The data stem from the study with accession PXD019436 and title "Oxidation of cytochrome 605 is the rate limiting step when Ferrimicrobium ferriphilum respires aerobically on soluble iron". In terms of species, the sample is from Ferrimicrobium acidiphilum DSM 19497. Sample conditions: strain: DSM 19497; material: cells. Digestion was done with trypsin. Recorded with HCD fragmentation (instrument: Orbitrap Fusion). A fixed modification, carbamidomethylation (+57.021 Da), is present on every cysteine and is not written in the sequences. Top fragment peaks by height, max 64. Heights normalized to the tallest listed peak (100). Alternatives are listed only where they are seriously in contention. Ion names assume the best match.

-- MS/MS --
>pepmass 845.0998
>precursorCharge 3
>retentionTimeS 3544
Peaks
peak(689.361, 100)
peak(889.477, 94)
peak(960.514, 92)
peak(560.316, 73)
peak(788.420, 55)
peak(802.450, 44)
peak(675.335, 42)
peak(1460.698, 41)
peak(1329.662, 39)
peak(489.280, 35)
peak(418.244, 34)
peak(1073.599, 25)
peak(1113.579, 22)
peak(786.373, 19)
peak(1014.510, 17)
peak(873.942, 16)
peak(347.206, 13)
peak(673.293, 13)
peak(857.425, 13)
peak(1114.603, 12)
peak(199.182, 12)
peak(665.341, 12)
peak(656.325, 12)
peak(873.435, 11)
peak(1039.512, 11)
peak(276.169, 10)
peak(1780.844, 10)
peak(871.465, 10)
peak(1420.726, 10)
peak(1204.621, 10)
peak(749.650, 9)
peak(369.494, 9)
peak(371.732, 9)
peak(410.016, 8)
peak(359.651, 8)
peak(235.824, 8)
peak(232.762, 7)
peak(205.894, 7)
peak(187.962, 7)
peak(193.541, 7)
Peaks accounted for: 276.169 y2 +TR | 347.206 y3 +A | 418.244 y4 +A | 560.316 y6 +AA | 689.361 y7 +E | 802.450 y8 +L | 889.477 y9 +S | 960.514 y10 +A | 1073.599 y11 +I | 1204.621 y12 +M | 1420.726 y14 +SE | 873.435 y17++ +PEV | 489.280 b4 | 675.335 b6 +GE | 788.420 b7 +L | 1014.510 b9 +PE | 1113.579 b10 +V | 1329.662 b12 +SE | 1460.698 b13 +M | 871.465 y9-H2O | 199.182 a2 | 873.942 y17++ M+1
Potential peptides: {"LIDFGELPEVSEMIASLEAAAATR": 0.99}
Calculated monoisotopic mass: 2532.2782 Da
Mass error: -0.2 ppm
Share of listed intensity explained: 82%
Bonds covered: 15 of 23
Source protein: Colanic acid/biofilm transcriptional regulator (FEAC_12430, A0A0D8FVD7)
Taxon: Ferrimicrobium acidiphilum
Order not fixed by the main ion series: L1-F4, G5-E6, P8-E9, S11-E12, T23-R24